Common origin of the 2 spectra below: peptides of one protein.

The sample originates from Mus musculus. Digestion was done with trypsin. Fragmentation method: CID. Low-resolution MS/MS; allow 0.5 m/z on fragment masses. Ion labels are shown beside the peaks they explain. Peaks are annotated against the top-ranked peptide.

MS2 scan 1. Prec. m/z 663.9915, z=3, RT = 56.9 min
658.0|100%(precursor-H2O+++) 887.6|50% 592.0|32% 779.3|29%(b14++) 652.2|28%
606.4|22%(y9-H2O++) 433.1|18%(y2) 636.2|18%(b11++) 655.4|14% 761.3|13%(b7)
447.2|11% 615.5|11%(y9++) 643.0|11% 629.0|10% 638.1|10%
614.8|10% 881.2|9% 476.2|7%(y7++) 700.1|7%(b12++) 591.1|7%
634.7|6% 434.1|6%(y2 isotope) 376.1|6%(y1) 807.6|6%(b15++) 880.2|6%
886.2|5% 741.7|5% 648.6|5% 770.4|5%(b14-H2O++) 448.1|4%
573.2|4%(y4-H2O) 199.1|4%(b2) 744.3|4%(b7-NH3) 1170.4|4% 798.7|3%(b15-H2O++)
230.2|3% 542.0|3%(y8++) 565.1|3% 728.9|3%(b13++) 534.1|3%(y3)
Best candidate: VVYENGVFMC(cam)AEGTGK(tmt)
ID confidence: very high

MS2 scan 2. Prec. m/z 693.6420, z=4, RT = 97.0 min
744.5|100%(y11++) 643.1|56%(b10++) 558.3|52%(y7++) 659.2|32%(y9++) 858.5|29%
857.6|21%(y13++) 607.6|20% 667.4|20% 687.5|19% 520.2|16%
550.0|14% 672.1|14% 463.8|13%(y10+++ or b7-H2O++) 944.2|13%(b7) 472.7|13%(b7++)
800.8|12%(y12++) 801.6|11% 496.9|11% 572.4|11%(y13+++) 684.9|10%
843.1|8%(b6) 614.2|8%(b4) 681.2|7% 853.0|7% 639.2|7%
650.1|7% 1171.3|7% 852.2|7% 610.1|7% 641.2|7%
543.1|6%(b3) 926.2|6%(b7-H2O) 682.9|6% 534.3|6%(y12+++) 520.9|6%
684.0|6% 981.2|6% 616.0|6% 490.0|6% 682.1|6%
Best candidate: (tmt)-SLLANDTLNIVASDHRPFTTK(tmt)
ID confidence: very high

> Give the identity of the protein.
Dihydropyrimidinase-related protein 5 (Dpysl5, Q9EQF6).

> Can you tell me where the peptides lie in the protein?
SLLANDTLNIVASDHRPFTTK (312-332), VVYENGVFMCAEGTGK (445-460).

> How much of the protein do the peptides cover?
37 of 564 residues (7%).